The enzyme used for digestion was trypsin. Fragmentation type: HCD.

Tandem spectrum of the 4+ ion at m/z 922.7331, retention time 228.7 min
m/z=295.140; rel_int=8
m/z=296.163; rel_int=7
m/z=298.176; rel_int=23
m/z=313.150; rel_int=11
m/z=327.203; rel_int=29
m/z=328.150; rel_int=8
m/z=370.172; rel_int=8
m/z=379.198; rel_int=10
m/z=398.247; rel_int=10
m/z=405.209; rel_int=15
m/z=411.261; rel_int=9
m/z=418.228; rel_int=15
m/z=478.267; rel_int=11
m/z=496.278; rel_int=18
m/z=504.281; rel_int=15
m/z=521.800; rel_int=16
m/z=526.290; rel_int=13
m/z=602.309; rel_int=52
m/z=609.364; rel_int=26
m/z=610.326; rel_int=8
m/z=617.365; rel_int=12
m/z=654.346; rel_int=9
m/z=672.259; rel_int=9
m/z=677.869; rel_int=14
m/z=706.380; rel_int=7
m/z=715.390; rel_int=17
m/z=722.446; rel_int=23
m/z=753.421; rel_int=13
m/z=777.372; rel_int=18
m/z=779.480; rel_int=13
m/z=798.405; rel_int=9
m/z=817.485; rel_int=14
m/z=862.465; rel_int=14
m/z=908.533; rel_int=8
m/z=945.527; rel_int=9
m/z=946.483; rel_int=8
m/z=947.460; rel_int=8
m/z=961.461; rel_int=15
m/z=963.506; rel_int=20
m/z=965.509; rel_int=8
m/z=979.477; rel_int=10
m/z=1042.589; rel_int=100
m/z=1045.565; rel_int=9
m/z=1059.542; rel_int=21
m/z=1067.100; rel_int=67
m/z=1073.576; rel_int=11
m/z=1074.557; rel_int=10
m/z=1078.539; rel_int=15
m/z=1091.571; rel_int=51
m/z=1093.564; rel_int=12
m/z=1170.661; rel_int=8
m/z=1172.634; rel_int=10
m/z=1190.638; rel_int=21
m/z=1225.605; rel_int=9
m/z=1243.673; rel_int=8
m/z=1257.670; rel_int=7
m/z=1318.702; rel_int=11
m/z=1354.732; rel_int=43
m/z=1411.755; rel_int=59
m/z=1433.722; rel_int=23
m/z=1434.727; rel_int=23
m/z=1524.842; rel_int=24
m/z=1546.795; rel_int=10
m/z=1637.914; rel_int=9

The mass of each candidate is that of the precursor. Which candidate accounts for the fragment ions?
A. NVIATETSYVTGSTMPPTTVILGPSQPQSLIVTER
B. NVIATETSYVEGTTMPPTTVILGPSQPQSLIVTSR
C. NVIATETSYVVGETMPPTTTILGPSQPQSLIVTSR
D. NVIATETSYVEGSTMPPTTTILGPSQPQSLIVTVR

A, NVIATETSYVTGSTMPPTTVILGPSQPQSLIVTER. b and y ions with a match: 20 for A, 4 for B, 4 for C and 4 for D.

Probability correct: 99%
What each peak is: 295.140 -> internal PSQ-H2O, 313.150 -> internal PSQ, 327.203 -> b3, 370.172 -> internal GPSQ, 398.247 -> b4, 405.209 -> y3, 496.278 -> internal PPTTV, 504.281 -> y4, 521.800 -> y9++, 609.364 -> internal PPTTVI, 610.326 -> b6-H2O, 617.365 -> y5, 677.869 -> y12++, 706.380 -> y13++, 798.405 -> b8-H2O, 817.485 -> y7, 945.527 -> y8, 961.461 -> b9-H2O, 979.477 -> b9, 1042.589 -> y9, 1067.100 -> y20++, 1078.539 -> b10, 1170.661 -> y10, 1257.670 -> y11, 1354.732 -> y12, 1411.755 -> y13, 1524.842 -> y14, 1637.914 -> y15